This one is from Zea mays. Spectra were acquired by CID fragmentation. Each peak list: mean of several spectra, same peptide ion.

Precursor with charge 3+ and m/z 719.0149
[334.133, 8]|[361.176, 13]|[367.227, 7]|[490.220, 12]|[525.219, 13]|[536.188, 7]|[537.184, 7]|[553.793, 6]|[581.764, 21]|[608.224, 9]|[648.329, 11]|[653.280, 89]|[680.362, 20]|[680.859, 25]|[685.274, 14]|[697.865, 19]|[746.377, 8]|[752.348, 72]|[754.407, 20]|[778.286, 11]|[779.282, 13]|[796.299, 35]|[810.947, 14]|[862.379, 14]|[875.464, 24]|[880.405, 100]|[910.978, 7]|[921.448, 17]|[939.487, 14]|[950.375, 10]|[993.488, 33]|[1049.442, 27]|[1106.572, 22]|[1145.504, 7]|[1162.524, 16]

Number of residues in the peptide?
19 residues.

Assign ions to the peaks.
b3-18 = 334.133; y3 = 361.176; int(PGVL) = 367.227; y4 = 490.220; b5-18 = 536.188; y9^2 = 553.793; y5 = 653.280; y12^2 = 680.362; y12^2+i = 680.859; y6 = 752.348; b7-18 = 778.286; b7-17 = 779.282; b7 = 796.299; y7 = 880.405; b9 = 950.375; y8 = 993.488; b10 = 1049.442; y9 = 1106.572; b11-17 = 1145.504; b11 = 1162.524

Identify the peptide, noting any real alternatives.
STYSDNQPGVLIQVYEGER [0.99]

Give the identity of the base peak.
m/z 880.405 is assigned as y7, that is, the last 7 residues (QVYEGER), charge 1+.

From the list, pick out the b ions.
b7, b9, b10 and b11.